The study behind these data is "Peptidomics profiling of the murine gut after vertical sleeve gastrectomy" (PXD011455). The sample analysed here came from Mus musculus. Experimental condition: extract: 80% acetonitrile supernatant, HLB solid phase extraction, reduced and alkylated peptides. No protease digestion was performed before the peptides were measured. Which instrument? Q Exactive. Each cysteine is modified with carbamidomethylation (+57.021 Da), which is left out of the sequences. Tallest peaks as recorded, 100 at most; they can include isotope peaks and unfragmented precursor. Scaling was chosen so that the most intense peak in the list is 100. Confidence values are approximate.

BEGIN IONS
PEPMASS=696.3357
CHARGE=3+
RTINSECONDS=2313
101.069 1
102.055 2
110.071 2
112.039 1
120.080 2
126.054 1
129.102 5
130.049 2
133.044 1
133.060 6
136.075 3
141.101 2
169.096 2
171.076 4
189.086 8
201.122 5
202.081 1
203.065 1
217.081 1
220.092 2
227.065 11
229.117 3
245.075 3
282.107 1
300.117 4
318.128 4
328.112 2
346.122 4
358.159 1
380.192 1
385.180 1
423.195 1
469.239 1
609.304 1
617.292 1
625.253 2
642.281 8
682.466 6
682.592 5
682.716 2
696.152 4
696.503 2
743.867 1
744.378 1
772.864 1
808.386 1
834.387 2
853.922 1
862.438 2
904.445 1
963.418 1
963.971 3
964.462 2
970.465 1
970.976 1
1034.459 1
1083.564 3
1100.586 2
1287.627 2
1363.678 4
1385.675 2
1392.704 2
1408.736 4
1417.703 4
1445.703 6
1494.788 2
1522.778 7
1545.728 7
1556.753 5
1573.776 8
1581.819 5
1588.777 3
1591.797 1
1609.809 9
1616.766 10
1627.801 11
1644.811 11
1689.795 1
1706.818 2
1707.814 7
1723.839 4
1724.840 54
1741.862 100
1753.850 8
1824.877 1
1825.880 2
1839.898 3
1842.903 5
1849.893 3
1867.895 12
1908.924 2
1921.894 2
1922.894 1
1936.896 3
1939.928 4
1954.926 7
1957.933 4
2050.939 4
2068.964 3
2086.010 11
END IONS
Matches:
#1 [+42.0106]-SDTPASTFGGRRAVPPNNSN (confidence 0.90)
Mods: acetylation on the N-terminus
Chemical formula: C86H135N29O32
Calculated mass: 2085.9828 Da
Error: +1.2 ppm
Share of listed intensity explained: 63%
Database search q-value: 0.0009
Source protein: Coagulation factor XIII A chain (F13a1, Q8BH61)
Observed mass: 2085.985 Da
Assignments: 102.055 [a1]; 120.080 [F immonium]; 130.049 [b1]; 133.060 [y1]; 141.101 [int. PA-CO]; 169.096 [int. PA]; 171.076 [int. ST-H2O]; 189.086 [int. ST]; 202.081 [y2-H2O]; 203.065 [y2-NH3]; 217.081 [a2]; 220.092 [y2]; 227.065 [b2-H2O]; 245.075 [b2]; 318.128 [a3]; 328.112 [b3-H2O]; 346.122 [b3]; 423.195 [int. PPNN]; 625.253 [y6-NH3]; 642.281 [y6]; 862.438 [y17-H2O²⁺]; 970.465 [y19-H2O²⁺]; 1417.703 [a14]; 1445.703 [b14]; 1556.753 [y15-NH3]; 1573.776 [y15]; 1644.811 [y16]; 1723.839 [y17-H2O]; 1724.840 [y17-NH3]; 1741.862 [y17]; 1753.850 [b17]; 1825.880 [y18-NH3]; 1839.898 [a18]; 1842.903 [y18]; 1849.893 [b18-H2O]; 1867.895 [b18]; 1939.928 [y19-H2O]; 1954.926 [b19]; 1957.933 [y19]